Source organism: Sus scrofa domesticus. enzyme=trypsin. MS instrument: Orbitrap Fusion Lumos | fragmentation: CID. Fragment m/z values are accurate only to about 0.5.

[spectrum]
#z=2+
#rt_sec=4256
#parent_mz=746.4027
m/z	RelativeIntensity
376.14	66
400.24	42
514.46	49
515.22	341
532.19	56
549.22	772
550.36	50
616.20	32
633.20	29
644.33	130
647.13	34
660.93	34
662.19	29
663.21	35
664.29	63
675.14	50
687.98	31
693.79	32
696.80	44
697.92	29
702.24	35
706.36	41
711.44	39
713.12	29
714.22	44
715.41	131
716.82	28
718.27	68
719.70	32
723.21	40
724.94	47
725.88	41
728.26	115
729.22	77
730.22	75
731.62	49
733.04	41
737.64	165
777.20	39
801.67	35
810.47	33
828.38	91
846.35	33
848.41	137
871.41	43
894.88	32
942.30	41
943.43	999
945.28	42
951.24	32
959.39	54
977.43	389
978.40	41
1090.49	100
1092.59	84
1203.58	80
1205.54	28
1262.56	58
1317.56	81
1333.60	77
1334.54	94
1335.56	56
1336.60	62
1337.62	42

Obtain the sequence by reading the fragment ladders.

For the precursor at m/z 746.4027 in charge state 2+, the neutral mass is 1490.791 Da.

Series: y; read from: C-terminus; start: water plus a proton (19.018):
y? 549.22: +530.20 = a gap that this step does not resolve
y? 664.29: +115.07 = D
y? 848.41: +184.12 = maybe A + L/I, or P + S; order not shown
y? 977.43: +129.02 = E
y? 1092.59: +115.16 = D
y? 1205.54: +112.95 = L/I
From the end of the y ladder to the whole peptide (MH+): 286.26 = G with the terminal +229.16

For the b series, read from the N-terminus and start from a proton (1.007):
b2 400.24: +399.23 = maybe A + V, or G + L/I, after taking off the terminal +229.16; order not shown
b3 515.22: +114.98 = D
b4 644.33: +129.11 = E
b5 715.41: +71.08 = A
b6 828.38: +112.97 = L/I
b7 943.43: +115.05 = D
b8 1090.49: +147.06 = F
b9 1203.58: +113.09 = L/I
b10 1317.56: +113.98 = N
How far from the last b ion to MH+ minus water? 156.23 = R

Spectrum assigned to (+229.16)-GLDEAIDFINR (calc. 1490.793 Da). The mass differences alone cannot distinguish L from I.

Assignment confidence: confident
Peak identities:
- 943.43: b7
- 549.22: y4
- 977.43: y8
- 515.22: b3
- 737.64: parent-H2O++
- 848.41: y7
- 715.41: b5
- 644.33: b4
- 1090.49: b8
- 828.38: b6
- 1092.59: y9
- 1317.56: b10
- 1203.58: b9
- 664.29: y5
- 532.19: y4-NH3
- 959.39: y8-H2O
- 550.36: y4 iso1
- 400.24: b2
- 978.40: y8 iso1
- 810.47: b6-H2O
- 616.20: a4
- 1205.54: y10